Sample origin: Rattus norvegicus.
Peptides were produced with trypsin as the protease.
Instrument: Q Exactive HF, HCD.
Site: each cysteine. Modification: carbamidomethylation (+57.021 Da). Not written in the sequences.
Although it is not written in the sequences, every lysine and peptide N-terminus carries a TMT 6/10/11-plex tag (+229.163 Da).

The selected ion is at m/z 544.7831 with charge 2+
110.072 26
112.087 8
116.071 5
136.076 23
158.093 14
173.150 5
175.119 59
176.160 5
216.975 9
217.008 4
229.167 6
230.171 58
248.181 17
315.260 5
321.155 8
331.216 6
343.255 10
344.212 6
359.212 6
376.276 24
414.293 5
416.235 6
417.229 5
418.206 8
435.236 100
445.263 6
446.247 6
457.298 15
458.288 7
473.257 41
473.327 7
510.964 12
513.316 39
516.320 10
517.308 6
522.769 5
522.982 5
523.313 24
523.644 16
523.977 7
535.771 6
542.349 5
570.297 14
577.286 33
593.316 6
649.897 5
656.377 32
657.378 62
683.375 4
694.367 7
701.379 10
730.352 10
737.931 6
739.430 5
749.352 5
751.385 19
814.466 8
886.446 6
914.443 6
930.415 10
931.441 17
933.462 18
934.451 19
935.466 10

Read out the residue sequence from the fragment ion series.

Precursor neutral mass is 1087.552 Da (m/z 544.7831, charge state 2+).

b series, N-terminal residue first, counted from a proton (1.007):
b1 359.212: +358.205 = E with the terminal +229.16
b2 446.247: +87.035 = S
b3 593.316: +147.069 = F
b4 694.367: +101.051 = T
b5 751.385: +57.018 = G
b6 914.443: +163.058 = Y
Delta (MH+ - H2O - last b): 156.11 = R

The peptide assignment is ESFTGYR, for which the calculated mass is 1087.550 Da.

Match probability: 98%
Fragment annotation: 112.09 imm(R-NH3), 136.08 imm(Y), 158.09 y1-NH3, 175.12 y1, 230.17 cleaved tag, 321.16 y2-NH3, 331.22 a1, 359.21 b1, 446.25 b2, 535.77 precursor-H2O++, 593.32 b3, 694.37 b4, 730.35 y6, 751.39 b5, 914.44 b6